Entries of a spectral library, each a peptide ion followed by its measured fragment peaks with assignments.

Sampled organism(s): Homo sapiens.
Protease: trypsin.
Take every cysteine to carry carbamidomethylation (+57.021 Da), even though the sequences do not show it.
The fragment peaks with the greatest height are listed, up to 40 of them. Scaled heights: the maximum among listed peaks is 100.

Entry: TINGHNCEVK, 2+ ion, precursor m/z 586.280
84.045|3 [immonium E-H2O]
84.081|22 [immonium K-NH3]
86.097|7 [immonium L/I]
87.056|3 [immonium N]
101.072|8
102.056|4 [immonium E]
110.072|7 [immonium H]
129.102|31 [y1-H2O]
130.086|12 [y1-NH3]
136.076|3
142.122|2
147.113|19 [y1]
173.129|3
175.120|6
187.144|100 [a2]
210.027|3
215.139|19 [b2]
246.181|16 [y2]
274.188|3
301.131|5
393.682|6 [y6++]
422.194|4 [y7++]
427.181|3
462.190|5
470.209|2 [y8-H2O++]
470.702|7 [y8-NH3++]
479.214|23 [y8++]
535.253|5 [y4]
577.770|4 [p-NH3++]
590.813|3
649.297|9 [y5]
660.375|3
697.271|3
712.248|7
786.359|7 [y6]
811.313|5
843.379|12 [y7]
926.370|6 [b8]
940.387|5 [y8-NH3]
957.420|26 [y8]
Match confidence: 99%

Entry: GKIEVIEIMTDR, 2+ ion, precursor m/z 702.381
110.071|4
120.081|18
129.102|95
136.075|14
141.102|6
159.091|7
169.097|11 [b2-NH3]
175.119|38 [y1]
178.052|6
186.124|100 [b2]
197.165|5
210.025|15
215.139|5 [int IE-CO]
243.134|20 [int IE]
270.180|6
271.213|5 [a3]
281.197|35 [b3-H2O]
297.155|10
299.207|34 [b3]
342.202|12 [int IEV]
391.192|9 [y3]
399.222|5
410.240|6 [b4-H2O]
428.250|18 [b4]
498.292|5
499.321|9 [a5]
509.309|6 [b5-H2O]
522.233|15 [y4]
527.321|19 [b5]
635.318|23 [y5]
640.407|6 [b6]
764.359|41 [y6]
784.357|5
877.444|68 [y7]
931.426|8
976.512|49 [y8]
978.507|5
1087.549|6 [y9-H2O]
1105.554|70 [y9]
1218.639|42 [y10]
Match confidence: 99%

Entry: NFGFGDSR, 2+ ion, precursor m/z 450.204
70.066|16
72.082|21
84.081|11
86.097|31
87.056|8 [a1]
88.040|25 [immonium D]
98.985|6
103.021|6
104.071|8
110.072|6
120.081|61 [immonium F]
122.081|100
129.102|17
130.065|10
134.993|8
136.076|11
144.048|7
175.087|8
175.119|13 [y1]
177.101|7 [int FG-CO]
178.053|7
185.165|6
205.097|9 [int FG]
210.025|10
210.949|6
216.232|6
216.260|7
217.097|17
234.023|6
234.124|75 [a2]
245.092|7 [b2-NH3]
262.119|16 [b2]
262.151|69 [y2]
319.140|6 [b3]
371.240|5
398.174|12
434.198|15 [y4]
581.266|13 [y5]
638.288|55 [y6]
795.338|7
Match confidence: 99%

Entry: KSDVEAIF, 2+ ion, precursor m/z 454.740
69.071|3
70.066|29
72.081|8 [immonium V]
75.027|8
84.045|6 [immonium E-H2O]
84.081|25 [immonium K-NH3]
86.097|100 [immonium L/I]
87.056|3
92.017|4
101.071|3
102.055|4 [immonium E]
110.071|7
120.081|70 [immonium F]
122.081|30
129.102|20
136.076|12
147.114|3
166.086|85 [y1]
166.102|5
175.119|8
178.053|3
204.627|3
210.025|69
212.021|3
216.799|20
226.020|5
239.089|5
279.135|6
279.171|3 [y2]
331.162|3 [b3]
430.226|3 [b4]
436.244|3
513.228|3
541.263|3 [b5-H2O]
559.269|6 [b5]
630.309|28 [b6]
631.304|4
715.397|3 [a7]
743.390|6 [b7]
849.089|3
Match confidence: 98%